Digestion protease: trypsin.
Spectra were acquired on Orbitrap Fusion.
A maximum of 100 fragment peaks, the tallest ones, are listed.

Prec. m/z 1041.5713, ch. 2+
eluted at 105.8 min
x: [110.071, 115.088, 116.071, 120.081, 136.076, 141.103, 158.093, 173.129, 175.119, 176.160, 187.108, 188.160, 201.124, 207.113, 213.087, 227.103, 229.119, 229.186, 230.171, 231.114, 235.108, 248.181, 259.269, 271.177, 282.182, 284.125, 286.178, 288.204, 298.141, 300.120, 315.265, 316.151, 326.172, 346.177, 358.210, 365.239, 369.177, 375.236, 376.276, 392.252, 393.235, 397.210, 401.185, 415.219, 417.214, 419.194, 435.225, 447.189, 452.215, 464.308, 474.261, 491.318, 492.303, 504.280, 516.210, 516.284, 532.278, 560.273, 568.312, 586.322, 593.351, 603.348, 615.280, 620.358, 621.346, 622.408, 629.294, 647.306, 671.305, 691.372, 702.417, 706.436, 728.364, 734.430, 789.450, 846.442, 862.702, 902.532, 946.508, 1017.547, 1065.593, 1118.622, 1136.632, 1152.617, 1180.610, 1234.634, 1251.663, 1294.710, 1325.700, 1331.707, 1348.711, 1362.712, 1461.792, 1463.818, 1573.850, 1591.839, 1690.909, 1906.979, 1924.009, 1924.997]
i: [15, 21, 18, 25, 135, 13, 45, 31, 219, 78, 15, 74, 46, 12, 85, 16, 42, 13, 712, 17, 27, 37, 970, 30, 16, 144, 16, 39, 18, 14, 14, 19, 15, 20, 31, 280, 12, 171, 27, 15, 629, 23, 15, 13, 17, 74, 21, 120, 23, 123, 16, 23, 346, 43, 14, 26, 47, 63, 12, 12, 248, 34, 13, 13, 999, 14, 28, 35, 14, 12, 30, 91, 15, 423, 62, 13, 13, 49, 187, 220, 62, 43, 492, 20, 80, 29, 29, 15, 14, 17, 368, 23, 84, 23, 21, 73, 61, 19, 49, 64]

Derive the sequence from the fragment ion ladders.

Converting the precursor at m/z 1041.5713 (2+) to neutral mass gives 2081.128 Da.

y ions in order from the C-terminus, measured from water plus a proton (19.018):
y1 175.119: +156.101 = R
y2 288.204: +113.085 = L/I
y3 375.236: +87.032 = S
y4 504.280: +129.044 = E
y5 603.348: +99.068 = V
y6 702.417: +99.069 = V
y7 789.450: +87.033 = S
y8 902.532: +113.082 = L/I
y9 1065.593: +163.061 = Y
y10 1136.632: +71.039 = A
y11 1251.663: +115.031 = D
y12 1348.711: +97.048 = P
y13 1461.792: +113.081 = L/I
Going from the last y ion to the whole peptide (MH+): 620.34 = a gap of unknown composition

With a proton (1.007) as the starting point, the b ladder from the N-terminus reads:
b1 393.235: +392.228 = Y with the terminal +229.16
b2 492.303: +99.068 = V
b3 621.346: +129.043 = E
b4 734.430: +113.084 = L/I
b6 946.508: +212.078 = maybe D + P; order not shown
b7 1017.547: +71.039 = A
b8 1180.610: +163.063 = Y

The matching sequence is (+229.16)-YVELPDAYISVVESLR, which has a calculated mass of 2081.125 Da. The ladders do not distinguish L from I.

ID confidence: near certain, 99%
Matched peaks: 136.08 = Y immonium | 158.09 = y1-NH3 | 173.13 = IS-CO internal | 175.12 = y1 | 187.11 = SV internal | 201.12 = IS internal | 207.11 = AY-CO internal | 213.09 = PD internal | 229.12 = VE internal | 230.17 = intact tag | 235.11 = AY internal | 271.18 = y2-NH3 | 284.13 = PDA internal | 286.18 = SVV internal | 288.20 = y2 | 298.14 = VES-H2O internal | 316.15 = VES internal | 326.17 = LPD internal | 358.21 = y3-NH3 | 365.24 = a1 | 375.24 = y3 | 393.24 = b1 | 397.21 = LPDA internal | 415.22 = SVVE internal | 435.23 = AYIS internal | 447.19 = PDAY internal | 464.31 = a2 | 492.30 = b2 | 504.28 = y4 | 560.27 = PDAYI internal | 586.32 = y5-NH3 | 593.35 = a3 | 603.35 = y5 | 621.35 = b3 | 647.31 = PDAYIS internal | 702.42 = y6 | 706.44 = a4 | 734.43 = b4 | 789.45 = y7 | 902.53 = y8 | 946.51 = b6 | 1017.55 = b7 | 1065.59 = y9 | 1118.62 = y10-H2O | 1136.63 = y10 | 1152.62 = a8 | 1180.61 = b8 | 1234.63 = y11-NH3 | 1251.66 = y11 | 1348.71 = y12 | 1362.71 = b10-H2O | 1461.79 = y13